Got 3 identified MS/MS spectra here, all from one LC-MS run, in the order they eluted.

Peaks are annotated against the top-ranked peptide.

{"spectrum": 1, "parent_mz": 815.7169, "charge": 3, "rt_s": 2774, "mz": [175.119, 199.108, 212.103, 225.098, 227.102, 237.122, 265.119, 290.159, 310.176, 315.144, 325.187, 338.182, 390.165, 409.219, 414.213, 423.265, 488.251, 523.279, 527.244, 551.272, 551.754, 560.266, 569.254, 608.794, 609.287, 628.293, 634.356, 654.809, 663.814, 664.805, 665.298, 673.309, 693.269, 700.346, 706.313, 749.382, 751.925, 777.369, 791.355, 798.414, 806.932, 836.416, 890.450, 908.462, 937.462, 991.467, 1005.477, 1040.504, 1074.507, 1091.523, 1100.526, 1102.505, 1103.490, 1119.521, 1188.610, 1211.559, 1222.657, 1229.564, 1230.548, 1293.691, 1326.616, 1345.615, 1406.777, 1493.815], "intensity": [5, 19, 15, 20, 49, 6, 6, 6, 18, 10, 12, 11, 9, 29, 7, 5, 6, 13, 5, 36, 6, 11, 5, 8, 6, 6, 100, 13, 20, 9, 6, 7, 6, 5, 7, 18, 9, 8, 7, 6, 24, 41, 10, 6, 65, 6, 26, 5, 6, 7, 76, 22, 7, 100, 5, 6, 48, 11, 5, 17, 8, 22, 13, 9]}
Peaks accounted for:
ion	m/z
y2 +YK	310.176
y5 +PNL	634.356
y6 +D	749.382
y7 +S	836.416
y8 +T	937.462
y9 +Y	1100.526
y10 +E	1229.564
y11 +P	1326.616
y11(2+)	663.814
b3 +GAW	315.144
b4 +V	414.213
b5 +H	551.272
b7 +PE	777.369
b8 +I	890.450
b9 +D	1005.477
b10 +N	1119.521
b10(2+)	560.266
b11(2+) +P	608.794
b12 +E	1345.615
b12(2+)	673.309
y10-18	1211.559
y11-18(2+)	654.809
b10-17(2+)	551.754
b12-17(2+)	664.805
a5	523.279
a10	1091.523
internal-PE-28	199.108
internal-NP	212.103
internal-PE	227.102
internal-YT-28	237.122
internal-YT	265.119
internal-PNL	325.187
internal-PEY	390.165
internal-PNLY	488.251
internal-PEIDN	569.254
internal-PEYTSD	693.269
Leading candidate: GAWVHPEIDNPEYTSDPNLYK - secure
Formula: C111H157N27O36; Precursor error: +0.2 ppm; Bond coverage: 14 of 20; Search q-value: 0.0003; Neutral mass: 2444.129 Da; Order not shown by the fragments: G1-W3, P6-E7, P17-L19, Y20-K21

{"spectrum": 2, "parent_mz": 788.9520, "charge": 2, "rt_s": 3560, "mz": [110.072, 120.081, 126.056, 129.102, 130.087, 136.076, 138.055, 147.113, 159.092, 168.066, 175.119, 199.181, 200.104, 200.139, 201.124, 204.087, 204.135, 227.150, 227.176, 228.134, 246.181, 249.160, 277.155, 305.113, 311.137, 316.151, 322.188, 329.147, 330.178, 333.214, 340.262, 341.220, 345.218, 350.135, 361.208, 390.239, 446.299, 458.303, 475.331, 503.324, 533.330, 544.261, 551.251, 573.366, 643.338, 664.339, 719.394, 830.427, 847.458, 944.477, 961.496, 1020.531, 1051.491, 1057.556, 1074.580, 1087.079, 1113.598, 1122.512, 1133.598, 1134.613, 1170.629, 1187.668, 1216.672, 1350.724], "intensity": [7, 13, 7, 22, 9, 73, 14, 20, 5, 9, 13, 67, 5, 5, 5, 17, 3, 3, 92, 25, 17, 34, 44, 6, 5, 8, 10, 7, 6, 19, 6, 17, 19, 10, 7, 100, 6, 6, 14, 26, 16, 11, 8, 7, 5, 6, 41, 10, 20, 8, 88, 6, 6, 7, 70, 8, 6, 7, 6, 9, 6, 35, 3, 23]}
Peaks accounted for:
ion	m/z
y1 +K	147.113
y2 +V	246.181
y3 +S	333.214
y4 +L	446.299
y5 +S	533.330
y7 +GE	719.394
y8 +Q	847.458
y9 +N	961.496
y10 +L	1074.580
y11 +L	1187.668
y12 +Y	1350.724
b2 +LL	227.176
b3 +Y	390.239
b4 +L	503.324
y1-18	129.102
y1-17	130.087
y8-17	830.427
y9-17	944.477
y10-17	1057.556
y11-17	1170.629
b10-18	1113.598
a2	199.181
a4	475.331
internal-LN-28	200.139
internal-SL	201.124
internal-LN	228.134
internal-LY-28	249.160
internal-LY	277.155
internal-LLN	341.220
immonium Y	136.076
Leading candidate: LLYLLNQGESLSVK - secure
Formula: C72H121N17O22; Precursor error: +1.4 ppm; Bond coverage: 11 of 13; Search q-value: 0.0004; Neutral mass: 1575.889 Da; Order not shown by the fragments: G8-E9

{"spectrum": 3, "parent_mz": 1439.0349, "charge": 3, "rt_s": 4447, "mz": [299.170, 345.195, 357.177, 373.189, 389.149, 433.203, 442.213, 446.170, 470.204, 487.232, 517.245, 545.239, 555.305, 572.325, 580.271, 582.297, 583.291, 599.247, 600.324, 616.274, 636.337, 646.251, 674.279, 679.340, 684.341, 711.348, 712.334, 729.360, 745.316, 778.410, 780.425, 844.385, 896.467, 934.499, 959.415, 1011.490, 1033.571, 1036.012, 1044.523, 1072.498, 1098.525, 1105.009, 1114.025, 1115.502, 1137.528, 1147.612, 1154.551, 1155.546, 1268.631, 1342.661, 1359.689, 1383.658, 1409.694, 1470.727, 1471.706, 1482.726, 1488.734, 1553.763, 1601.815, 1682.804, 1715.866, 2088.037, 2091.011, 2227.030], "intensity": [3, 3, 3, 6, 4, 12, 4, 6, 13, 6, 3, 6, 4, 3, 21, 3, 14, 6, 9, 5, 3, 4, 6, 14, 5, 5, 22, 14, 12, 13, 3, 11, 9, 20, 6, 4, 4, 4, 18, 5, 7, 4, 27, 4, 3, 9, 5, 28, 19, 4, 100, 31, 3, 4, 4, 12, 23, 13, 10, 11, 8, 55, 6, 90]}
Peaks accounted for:
ion	m/z
y4	433.203
y5 +F	580.271
y6 +V	679.340
y7 +V	778.410
y9 +GV	934.499
y10 +V	1033.571
y11 +N	1147.612
y13 +PD	1359.689
y14 +E	1488.734
y15 +L	1601.815
y16 +N	1715.866
y13-17	1342.661
y14-18	1470.727
y14-17	1471.706
internal-ALN	299.170
internal-NLE	357.177
Leading candidate: VYGLNNIQADEM(ox)VEFSSGLKGM(ox)ALNLEPDNVGVVVFGNDK - probable
Formula: C188H296N48O64S2; Precursor error: +0.1 ppm; Bond coverage: 11 of 39; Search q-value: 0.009; Neutral mass: 4314.083 Da; Order not shown by the fragments: V1-L24, P28-D29, G32-V33, G37-K40

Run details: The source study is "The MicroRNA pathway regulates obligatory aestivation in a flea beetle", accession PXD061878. The sample analysed here came from Psylliodes chrysocephalus. The sample: material: whole body, adult females (pool of 4). Enzyme: trypsin. Fragmentation by HCD; spectra measured on Q Exactive.